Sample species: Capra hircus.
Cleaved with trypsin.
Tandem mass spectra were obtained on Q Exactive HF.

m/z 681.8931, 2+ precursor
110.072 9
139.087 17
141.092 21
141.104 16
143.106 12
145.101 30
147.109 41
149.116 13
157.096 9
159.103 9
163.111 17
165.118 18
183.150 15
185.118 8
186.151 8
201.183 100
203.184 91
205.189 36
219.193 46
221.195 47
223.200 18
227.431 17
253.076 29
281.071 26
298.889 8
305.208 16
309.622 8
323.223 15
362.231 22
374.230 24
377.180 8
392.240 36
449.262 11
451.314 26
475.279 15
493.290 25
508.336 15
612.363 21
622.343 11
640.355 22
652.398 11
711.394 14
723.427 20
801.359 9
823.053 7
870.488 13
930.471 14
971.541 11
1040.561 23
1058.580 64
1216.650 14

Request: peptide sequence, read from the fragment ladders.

Neutral precursor mass: 1361.772 Da, from m/z 681.8931 at charge 2+.

Series: y; read from: C-terminus; start: water plus a proton (19.018):
y1 451.314: +432.296 = K(+304.21)
y2 508.336: +57.022 = G
y4 652.398: +144.062 = a gap that fits G + S (order open)
y5 723.427: +71.029 = A
y6 870.488: +147.061 = F
y7 971.541: +101.053 = T
Taking the last y ion from MH+ leaves 391.24 = S with the terminal +304.21

We read the b series from the N-terminus, starting from a proton (1.007):
b1 392.240: +391.233 = S with the terminal +304.21
b2 493.290: +101.050 = T
b3 640.355: +147.065 = F
b4 711.394: +71.039 = A

Combined: [+304.2054]-STFA[144.062]GK[+304.2054]. These steps give only the mass of each gap.

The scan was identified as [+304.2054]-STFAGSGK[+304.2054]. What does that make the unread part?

GS accounts for the 144.062 gap (calc. 144.053).
Its calculated mass is 1361.776 Da, and the precursor gives 1361.772.

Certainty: 99%
Peak assignments:
305.208,intact tag
377.180,int(TFAG)
392.240,b1
451.314,y1
475.279,b2-18
493.290,b2
508.336,y2
612.363,a3
622.343,b3-18
640.355,b3
652.398,y4
711.394,b4
723.427,y5
870.488,y6
971.541,y7